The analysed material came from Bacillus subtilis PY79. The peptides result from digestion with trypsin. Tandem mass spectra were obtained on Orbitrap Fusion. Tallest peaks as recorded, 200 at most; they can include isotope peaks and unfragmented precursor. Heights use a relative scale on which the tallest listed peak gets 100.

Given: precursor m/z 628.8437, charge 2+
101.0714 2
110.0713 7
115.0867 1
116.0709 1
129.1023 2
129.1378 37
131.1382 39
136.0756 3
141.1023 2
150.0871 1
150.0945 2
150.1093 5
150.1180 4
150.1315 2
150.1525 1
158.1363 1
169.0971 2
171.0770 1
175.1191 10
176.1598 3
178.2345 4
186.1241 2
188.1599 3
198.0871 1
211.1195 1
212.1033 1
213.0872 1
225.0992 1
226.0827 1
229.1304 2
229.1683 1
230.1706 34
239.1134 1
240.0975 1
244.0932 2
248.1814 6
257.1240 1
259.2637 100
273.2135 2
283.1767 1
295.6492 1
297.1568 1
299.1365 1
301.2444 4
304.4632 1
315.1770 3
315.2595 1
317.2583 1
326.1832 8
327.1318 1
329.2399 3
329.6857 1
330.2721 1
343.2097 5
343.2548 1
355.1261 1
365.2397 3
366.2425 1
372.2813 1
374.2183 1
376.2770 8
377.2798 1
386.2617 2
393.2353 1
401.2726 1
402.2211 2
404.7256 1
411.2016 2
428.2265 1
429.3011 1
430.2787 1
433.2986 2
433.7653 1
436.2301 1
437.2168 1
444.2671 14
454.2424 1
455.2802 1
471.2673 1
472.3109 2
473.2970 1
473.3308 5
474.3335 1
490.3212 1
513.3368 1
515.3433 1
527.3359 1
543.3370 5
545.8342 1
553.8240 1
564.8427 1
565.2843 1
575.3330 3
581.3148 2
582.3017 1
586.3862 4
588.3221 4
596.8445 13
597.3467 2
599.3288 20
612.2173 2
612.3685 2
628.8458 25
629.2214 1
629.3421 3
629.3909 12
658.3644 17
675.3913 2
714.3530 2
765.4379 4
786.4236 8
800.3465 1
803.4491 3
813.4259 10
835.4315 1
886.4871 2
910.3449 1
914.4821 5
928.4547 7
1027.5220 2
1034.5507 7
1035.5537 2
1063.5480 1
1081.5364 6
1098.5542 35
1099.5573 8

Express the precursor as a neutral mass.
In daltons, 1255.673, from (m/z − 1.00728) × 2.

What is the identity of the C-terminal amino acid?
R, that is, arginine.

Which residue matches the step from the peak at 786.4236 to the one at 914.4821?
For a gap of 128.0585, the match is glutamine (Q), with residue mass 128.0586.

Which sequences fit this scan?
1) [+229.1629]-VDVDQQPAR (99%)

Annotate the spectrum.
- Q immonium, 101.0714
- reporter ion, 129.1378
- reporter ion, 131.1382
- y1, 175.1191
- y2-17, 229.1304
- intact tag, 230.1706
- int(QPA), 297.1568
- a1, 301.2444
- y3-17, 326.1832
- b1, 329.2399
- y3, 343.2097
- b2, 444.2671
- y4-17, 454.2424
- y4, 471.2673
- a3, 515.3433
- b3, 543.3370
- y5-17, 582.3017
- y5, 599.3288
- p^2+, 628.8458
- p^2+ 13C, 629.3421
- b4, 658.3644
- y6, 714.3530
- b5, 786.4236
- y7, 813.4259
- a6, 886.4871
- b6, 914.4821
- y8, 928.4547

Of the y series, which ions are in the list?
y1, y3, y4, y5, y6, y7 and y8.

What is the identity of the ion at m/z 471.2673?
The peak at m/z 471.2673 is the ion y4, which here means the last 4 residues (QPAR), charge 1+.